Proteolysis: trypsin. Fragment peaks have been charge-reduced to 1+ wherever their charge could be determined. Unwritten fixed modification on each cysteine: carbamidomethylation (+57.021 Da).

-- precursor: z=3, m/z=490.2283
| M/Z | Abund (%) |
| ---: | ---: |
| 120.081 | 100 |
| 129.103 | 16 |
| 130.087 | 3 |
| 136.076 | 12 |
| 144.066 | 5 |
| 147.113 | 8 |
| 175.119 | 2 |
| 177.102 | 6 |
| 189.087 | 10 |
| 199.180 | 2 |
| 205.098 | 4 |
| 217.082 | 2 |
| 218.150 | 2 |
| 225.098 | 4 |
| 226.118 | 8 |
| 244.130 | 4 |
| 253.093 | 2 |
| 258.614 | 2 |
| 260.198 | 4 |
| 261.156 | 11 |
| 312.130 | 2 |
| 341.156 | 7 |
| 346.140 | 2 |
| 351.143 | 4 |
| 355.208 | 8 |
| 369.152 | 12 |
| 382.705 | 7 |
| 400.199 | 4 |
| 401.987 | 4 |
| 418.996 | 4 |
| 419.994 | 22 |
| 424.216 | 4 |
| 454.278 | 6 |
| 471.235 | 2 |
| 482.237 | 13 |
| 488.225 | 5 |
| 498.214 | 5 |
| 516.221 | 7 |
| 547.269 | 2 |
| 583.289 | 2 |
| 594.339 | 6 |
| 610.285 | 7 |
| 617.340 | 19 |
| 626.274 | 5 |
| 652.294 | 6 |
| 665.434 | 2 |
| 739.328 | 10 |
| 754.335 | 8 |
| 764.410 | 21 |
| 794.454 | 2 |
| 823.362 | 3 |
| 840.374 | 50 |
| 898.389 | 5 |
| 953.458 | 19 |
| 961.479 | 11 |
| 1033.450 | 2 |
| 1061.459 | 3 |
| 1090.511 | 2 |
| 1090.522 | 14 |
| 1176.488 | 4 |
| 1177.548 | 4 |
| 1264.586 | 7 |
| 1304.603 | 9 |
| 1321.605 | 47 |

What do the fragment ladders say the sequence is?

The precursor at m/z 490.2283 with charge 3+ has a neutral mass of 1467.663 Da.

Take water plus a proton (19.018) as the start and read the y series from the C-terminus:
y1 147.113: +128.095 = K
y2 261.156: +114.043 = N
y3 424.216: +163.060 = Y
y ion 610.285: +186.069 = possibly W, or A + D, or E + G
y ion 739.328: +129.043 = E
y ion 840.374: +101.046 = T
y ion 953.458: +113.084 = L/I
y ion 1090.511: +137.053 = H
y ion 1177.548: +87.037 = S
y ion 1264.586: +87.038 = S
y ion 1321.605: +57.019 = G
Remainder from the last y ion to MH+: 147.07 = F

b fragments, read from the N-terminus, starting with one proton (1.007):
b2 205.098: +204.091 = possibly F + G
b ion 516.221: +311.123 = an unresolved gap

Putting the steps together: FGSSHLTE<gap 186.069>YNK. This is not a full sequence. I and L are not distinguished.

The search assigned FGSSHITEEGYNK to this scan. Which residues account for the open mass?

Gap 186.069 -> EG (186.064)
The peptide's calculated mass is 1467.663 Da.

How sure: 99%
Fragment assignments: y1 at 147.113, y2 at 261.156, y3 at 424.216, y5 at 610.285, y6 at 739.328, y7 at 840.374, y8 at 953.458, y9 at 1090.511, y10 at 1177.548, y11 at 1264.586, y12 at 1321.605, b2 at 205.098, b5 at 516.221, b5²⁺ at 258.614, y1-H2O at 129.103, y1-NH3 at 130.087, y2-NH3 at 244.130, b5-H2O at 498.214, a2 at 177.102, a5 at 488.225, internal SH at 225.098, internal SSH at 312.130, internal GSSH at 369.152, immonium F at 120.081, immonium Y at 136.076